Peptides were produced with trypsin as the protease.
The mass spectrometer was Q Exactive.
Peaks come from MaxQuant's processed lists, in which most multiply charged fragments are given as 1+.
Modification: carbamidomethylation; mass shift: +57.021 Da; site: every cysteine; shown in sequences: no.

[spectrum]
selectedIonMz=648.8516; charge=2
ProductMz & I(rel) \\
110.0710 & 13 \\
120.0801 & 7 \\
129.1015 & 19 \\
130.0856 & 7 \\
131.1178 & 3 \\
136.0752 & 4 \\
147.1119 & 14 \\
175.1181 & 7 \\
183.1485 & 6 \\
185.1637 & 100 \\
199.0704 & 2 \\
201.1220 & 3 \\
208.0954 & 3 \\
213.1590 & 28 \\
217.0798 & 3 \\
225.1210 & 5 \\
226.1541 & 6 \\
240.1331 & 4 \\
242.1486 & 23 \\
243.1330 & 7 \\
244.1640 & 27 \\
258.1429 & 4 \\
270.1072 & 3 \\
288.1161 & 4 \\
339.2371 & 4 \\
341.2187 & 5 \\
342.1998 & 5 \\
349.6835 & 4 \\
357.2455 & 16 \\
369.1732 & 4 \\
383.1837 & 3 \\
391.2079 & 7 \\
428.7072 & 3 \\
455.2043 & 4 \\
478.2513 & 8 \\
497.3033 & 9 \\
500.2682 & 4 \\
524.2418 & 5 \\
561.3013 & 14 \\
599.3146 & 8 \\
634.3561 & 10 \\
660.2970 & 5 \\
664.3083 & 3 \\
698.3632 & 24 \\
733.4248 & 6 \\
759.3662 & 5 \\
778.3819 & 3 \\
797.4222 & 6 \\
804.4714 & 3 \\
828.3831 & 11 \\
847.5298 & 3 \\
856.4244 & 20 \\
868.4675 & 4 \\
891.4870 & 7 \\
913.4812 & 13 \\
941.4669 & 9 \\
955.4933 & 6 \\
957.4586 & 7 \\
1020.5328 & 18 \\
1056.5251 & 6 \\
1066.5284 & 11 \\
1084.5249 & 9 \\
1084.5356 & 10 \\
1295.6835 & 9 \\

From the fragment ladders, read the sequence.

The precursor at m/z 648.8516 with charge 2+ has a neutral mass of 1295.689 Da.

y series, C-terminal end first, starting from the mass of water plus a proton (19.018):
y1 147.1119: +128.0941 = K
y2 244.1640: +97.0521 = P
y3 357.2455: +113.0815 = L/I
y5 561.3013: +204.0558 = perhaps G + M(+15.99) (order unknown)
y6 698.3632: +137.0619 = H
y7 797.4222: +99.0590 = V
y8 868.4675: +71.0453 = A
y9 955.4933: +87.0258 = S
y10 1084.5356: +129.0423 = E
Step from the final y ion to the whole peptide (MH+): 212.16 = perhaps L/I + V (order unknown)

In the b series, reading runs from the N-terminus and begins at a proton (1.007):
b2 213.1590: +212.1517 = perhaps L/I + V (order unknown)
b3 342.1998: +129.0408 = E
b5 500.2682: +158.0684 = perhaps A + S, or G + T (order unknown)

Putting the steps together: <212.1517>ESAVH<204.0558>LPK. This is not a full sequence. Mass does not tell L from I, so L stands for either.

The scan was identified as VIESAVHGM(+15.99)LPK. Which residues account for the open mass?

VI accounts for the 212.1517 gap (calc. 212.152).
GM(+15.99) accounts for the 204.0558 gap (calc. 204.057).
Peptide mass: 1295.691 Da (calculated).

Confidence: firm
Identified fragments: 110.0710 [immonium H], 129.1015 [y1-H2O], 130.0856 [y1-NH3], 147.1119 [y1], 185.1637 [a2], 199.0704 [internal-ES-H2O], 213.1590 [b2], 217.0798 [internal-ES], 225.1210 [internal-IE-H2O], 226.1541 [y2-H2O], 240.1331 [internal-SAV-H2O], 243.1330 [internal-IE], 244.1640 [y2], 258.1429 [internal-SAV], 270.1072 [internal-ESA-H2O], 288.1161 [internal-ESA], 339.2371 [y3-H2O], 342.1998 [b3], 349.6835 [y6++], 357.2455 [y3], 455.2043 [internal-HGM(+15.99)L], 478.2513 [y9++], 497.3033 [y5-CH4SO], 500.2682 [b5], 561.3013 [y5], 599.3146 [y11++], 698.3632 [y6], 733.4248 [y7-CH4SO], 797.4222 [y7], 804.4714 [y8-CH4SO], 868.4675 [y8], 955.4933 [y9], 1020.5328 [y10-CH4SO], 1066.5284 [y10-H2O], 1084.5356 [y10]